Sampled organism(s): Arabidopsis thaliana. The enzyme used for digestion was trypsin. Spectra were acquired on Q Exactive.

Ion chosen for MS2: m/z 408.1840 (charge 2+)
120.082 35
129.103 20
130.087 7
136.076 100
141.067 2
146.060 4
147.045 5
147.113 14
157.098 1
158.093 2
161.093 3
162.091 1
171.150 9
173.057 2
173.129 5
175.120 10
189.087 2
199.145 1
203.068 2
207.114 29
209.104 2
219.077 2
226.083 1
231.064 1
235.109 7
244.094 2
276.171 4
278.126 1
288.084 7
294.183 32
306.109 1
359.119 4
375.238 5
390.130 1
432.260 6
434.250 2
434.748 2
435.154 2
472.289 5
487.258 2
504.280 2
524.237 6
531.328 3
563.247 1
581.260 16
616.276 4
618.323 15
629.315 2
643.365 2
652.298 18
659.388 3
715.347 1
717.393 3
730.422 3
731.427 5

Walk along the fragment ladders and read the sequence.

Precursor: m/z 408.1840; charge: 2+; neutral mass: 814.353 Da.

From a start of water plus a proton (19.018), the y ions read from the C-terminal end:
y1 147.113: +128.095 = K
y2 294.183: +147.070 = F
y4 524.237: +230.054 = perhaps D + D
y5 581.260: +57.023 = G
y6 652.298: +71.038 = A
Delta mass, final y ion to intact peptide (MH+): 163.06 = Y

From these steps alone: YAG[230.054]FK.

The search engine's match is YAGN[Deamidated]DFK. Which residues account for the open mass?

N[Deamidated]D accounts for the 230.054 gap (calc. 230.054).
The peptide's calculated mass is 814.350 Da.

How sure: confident
Fragment matches: 120.082 immonium F | 129.103 y1-H2O | 130.087 y1-NH3 | 136.076 immonium Y | 147.113 y1 | 173.057 int GN[Deamidated] | 203.068 int N[Deamidated]D-CO | 207.114 a2 | 231.064 int N[Deamidated]D | 235.109 b2 | 244.094 int AGN[Deamidated] | 276.171 y2-H2O | 288.084 int GN[Deamidated]D | 294.183 y2 | 359.119 int AGN[Deamidated]D | 390.130 b4-NH3 | 435.154 int GN[Deamidated]DF | 524.237 y4 | 563.247 y5-H2O | 581.260 y5 | 652.298 y6